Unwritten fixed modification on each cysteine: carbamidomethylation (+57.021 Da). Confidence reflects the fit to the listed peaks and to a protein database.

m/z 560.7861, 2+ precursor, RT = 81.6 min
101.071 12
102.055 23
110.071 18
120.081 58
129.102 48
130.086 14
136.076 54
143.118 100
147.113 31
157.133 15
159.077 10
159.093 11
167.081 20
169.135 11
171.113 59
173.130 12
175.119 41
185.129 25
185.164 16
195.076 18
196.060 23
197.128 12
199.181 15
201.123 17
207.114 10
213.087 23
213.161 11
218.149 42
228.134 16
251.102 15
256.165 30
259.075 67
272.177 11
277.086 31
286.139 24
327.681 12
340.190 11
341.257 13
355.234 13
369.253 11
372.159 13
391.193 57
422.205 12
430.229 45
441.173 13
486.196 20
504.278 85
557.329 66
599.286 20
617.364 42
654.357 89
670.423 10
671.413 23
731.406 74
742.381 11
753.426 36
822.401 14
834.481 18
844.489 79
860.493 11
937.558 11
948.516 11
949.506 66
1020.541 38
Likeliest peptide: EM[Oxidation]LNILSER
Probability correct: 99%
Modifications: oxidation on M2; Molecular formula: C46H81N13O17S; Monoisotopic mass: 1119.5594 Da; Precursor error: -1.6 ppm; Neutral mass: 1119.558 Da; Residues whose order the peaks leave open: E1-M2, S7-E8
Peaks accounted for:
101.071 12 ?
102.055 23 a1+
110.071 18 ?
120.081 58 ?
129.102 48 ?
130.086 14 ?
136.076 54 ?
143.118 100 ?
147.113 31 ?
157.133 15 ?
159.077 10 ?
159.093 11 ?
167.081 20 ?
169.135 11 ?
171.113 59 ?
173.130 12 ?
175.119 41 y1+
185.129 25 ?
185.164 16 ?
195.076 18 ?
196.060 23 ?
197.128 12 ?
199.181 15 ?
201.123 17 ?
207.114 10 ?
213.087 23 b2-CH4SO+
213.161 11 ?
218.149 42 ?
228.134 16 ?
251.102 15 ?
256.165 30 ?
259.075 67 b2-H2O+
272.177 11 ?
277.086 31 b2+
286.139 24 ?
327.681 12 ?
340.190 11 ?
341.257 13 ?
355.234 13 ?
369.253 11 ?
372.159 13 b3-H2O+
391.193 57 y3+
422.205 12 ?
430.229 45 ?
441.173 13 ?
486.196 20 ?
504.278 85 y4+
557.329 66 ?
599.286 20 b5-H2O+
617.364 42 y5+
654.357 89 ?
670.423 10 ?
671.413 23 ?
731.406 74 y6+
742.381 11 ?
753.426 36 ?
822.401 14 ?
834.481 18 ?
844.489 79 y7+
860.493 11 ?
937.558 11 ?
948.516 11 ?
949.506 66 ?
1020.541 38 ?
Likely interfering peptide: LAAIVPPDVAR [z=2] - 185.13: b2+; 256.17: b3+; 369.25: b4+; 654.36: y6+; 753.43: y7+

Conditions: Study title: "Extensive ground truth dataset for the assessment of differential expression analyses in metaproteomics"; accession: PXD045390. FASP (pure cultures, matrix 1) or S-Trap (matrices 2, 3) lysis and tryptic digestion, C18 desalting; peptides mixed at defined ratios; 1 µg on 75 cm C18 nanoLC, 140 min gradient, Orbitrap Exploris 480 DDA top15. Enzymatic digestion was performed using trypsin. Fragmentation by HCD; spectra measured on Orbitrap Exploris 480.